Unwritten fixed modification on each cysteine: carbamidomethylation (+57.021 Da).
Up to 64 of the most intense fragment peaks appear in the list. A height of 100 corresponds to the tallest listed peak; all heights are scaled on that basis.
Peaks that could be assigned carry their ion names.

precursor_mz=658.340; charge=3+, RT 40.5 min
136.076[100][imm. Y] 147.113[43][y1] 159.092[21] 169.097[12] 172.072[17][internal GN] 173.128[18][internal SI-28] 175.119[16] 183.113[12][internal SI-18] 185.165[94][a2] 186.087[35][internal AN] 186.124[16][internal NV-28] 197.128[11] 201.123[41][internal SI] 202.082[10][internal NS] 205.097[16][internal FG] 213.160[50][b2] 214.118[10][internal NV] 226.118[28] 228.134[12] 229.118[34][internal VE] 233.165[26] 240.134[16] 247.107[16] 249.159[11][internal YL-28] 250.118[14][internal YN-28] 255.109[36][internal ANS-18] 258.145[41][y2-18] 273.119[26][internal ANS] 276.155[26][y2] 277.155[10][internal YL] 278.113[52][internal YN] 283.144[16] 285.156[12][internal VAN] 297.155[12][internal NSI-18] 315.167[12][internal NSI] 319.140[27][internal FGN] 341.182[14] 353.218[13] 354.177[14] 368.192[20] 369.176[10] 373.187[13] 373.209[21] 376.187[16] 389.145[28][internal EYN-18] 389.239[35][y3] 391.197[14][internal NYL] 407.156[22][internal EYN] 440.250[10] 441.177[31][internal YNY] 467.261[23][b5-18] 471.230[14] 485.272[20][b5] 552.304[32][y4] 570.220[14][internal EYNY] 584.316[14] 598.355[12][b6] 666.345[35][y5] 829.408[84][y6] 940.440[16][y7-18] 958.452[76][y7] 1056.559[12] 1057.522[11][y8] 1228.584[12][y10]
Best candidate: IVANSIFGNVEYNYLEK
How sure: confident, 99%
Elemental formula: C91H137N21O28; Bond coverage: 12 of 16; Observed mass: 1971.998 Da

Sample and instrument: Proteolysis: trypsin. Note that the data were acquired on Q Exactive with HCD fragmentation.